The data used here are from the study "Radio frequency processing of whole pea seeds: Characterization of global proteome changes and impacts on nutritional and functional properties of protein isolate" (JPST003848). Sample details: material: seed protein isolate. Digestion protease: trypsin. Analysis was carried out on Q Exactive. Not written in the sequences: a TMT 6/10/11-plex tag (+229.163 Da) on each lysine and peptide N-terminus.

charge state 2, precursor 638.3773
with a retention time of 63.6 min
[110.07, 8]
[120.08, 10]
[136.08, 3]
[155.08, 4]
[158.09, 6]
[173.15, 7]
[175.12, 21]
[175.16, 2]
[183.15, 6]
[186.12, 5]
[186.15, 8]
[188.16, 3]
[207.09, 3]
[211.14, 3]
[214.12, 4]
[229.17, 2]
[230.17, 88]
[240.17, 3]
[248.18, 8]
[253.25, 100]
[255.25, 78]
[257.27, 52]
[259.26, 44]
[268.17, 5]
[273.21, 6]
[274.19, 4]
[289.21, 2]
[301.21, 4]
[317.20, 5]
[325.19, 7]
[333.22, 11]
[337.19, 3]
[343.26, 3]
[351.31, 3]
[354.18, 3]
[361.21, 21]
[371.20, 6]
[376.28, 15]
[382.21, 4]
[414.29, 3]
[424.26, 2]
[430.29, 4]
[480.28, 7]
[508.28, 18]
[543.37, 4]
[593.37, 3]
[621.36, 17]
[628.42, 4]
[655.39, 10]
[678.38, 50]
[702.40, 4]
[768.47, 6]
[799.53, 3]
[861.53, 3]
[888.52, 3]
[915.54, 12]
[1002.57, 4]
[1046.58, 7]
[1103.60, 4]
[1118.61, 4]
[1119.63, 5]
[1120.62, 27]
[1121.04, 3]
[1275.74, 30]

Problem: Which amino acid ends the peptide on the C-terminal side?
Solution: R (arginine).

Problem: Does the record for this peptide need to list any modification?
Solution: No modification to report.

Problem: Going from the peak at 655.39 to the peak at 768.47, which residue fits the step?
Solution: The gap is 113.08, which matches leucine or isoleucine (L/I), residue mass 113.08.

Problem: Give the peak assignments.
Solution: tag ion (230.17) | b4 (678.38) | precursor (1275.74) | y1 (175.12) | b1 (361.21) | b2 (508.28) | b3 (621.36) | y8 (915.54) | a1 (333.22) | y6 (655.39) | F immonium (120.08) | int(PIN) (325.19) | a2 (480.28) | y3-NH3 (371.20) | y1-NH3 (158.09) | y7 (768.47) | int(LGP) (268.17) | int(GPIN) (382.21) | b7 (1002.57) | y2 (274.19) | a3 (593.37) | b6 (888.52) | int(PINV) (424.26)

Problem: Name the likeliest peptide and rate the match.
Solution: MFLGPINVR
Estimated confidence: 0.99
Alternatives: none

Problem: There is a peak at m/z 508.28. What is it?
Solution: The peak at m/z 508.28 is assigned to b2, which represents the first 2 residues (MF), charge 1+.

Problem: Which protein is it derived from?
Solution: TMPIT-like protein (KIW84_066513, A0A9D5ABQ4, Pisum sativum), residues 107 to 115.

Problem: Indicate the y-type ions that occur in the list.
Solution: y1, y2, y6, y7 and y8.